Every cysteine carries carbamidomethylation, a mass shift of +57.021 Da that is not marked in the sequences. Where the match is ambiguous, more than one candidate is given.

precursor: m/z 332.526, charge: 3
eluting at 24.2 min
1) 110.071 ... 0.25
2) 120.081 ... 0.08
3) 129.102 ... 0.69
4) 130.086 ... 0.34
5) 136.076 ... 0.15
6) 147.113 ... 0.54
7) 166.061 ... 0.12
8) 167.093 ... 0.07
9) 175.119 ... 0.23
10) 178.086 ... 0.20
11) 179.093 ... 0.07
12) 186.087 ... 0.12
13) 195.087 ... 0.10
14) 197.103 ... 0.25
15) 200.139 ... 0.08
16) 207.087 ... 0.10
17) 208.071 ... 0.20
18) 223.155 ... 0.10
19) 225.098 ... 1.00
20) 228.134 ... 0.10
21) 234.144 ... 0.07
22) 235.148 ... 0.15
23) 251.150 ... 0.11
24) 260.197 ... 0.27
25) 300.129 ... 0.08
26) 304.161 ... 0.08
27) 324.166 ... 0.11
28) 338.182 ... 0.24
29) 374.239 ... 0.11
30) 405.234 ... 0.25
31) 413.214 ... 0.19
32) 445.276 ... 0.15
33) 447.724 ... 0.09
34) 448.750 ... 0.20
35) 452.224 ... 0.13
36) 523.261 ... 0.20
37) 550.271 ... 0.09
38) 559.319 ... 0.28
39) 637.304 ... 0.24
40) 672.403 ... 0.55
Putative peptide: VSHLNANIK
Match confidence: high
PTMs: none | Chemical formula: C43H74N14O13 | Intensity explained: 52% | Bonds covered: 8 of 8 | From protein: NADH dehydrogenase [ubiquinone] 1 alpha subcomplex subunit 9, mitochondrial (NDUFA9, Q16795) | Protein positions: 167-175 | Organism: Homo sapiens | Precursor neutral mass: 994.556 Da | Residues whose order the peaks leave open: none
Ion assignments:
mz,ion
110.071,Imm-H
129.102,y1-18
130.086,y1-17
147.113,y1
260.197,y2
300.129,internal NAN
324.166,b3
338.182,internal SHL
374.239,y3
405.234,y7^2
413.214,internal LNAN
445.276,y4
448.750,y8^2
452.224,internal SHLN
559.319,y5
672.403,y6

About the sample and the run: The sample derives from Homo sapiens. Experimental condition: clinical group: histologically normal; time: adult; material: frontal cortex; extract: basic reversed-phase peptide fractionation; method: basic reversed-phase fractionation, LTQ Orbitrap Elite; fraction: 11. The data were collected using HCD fragmentation.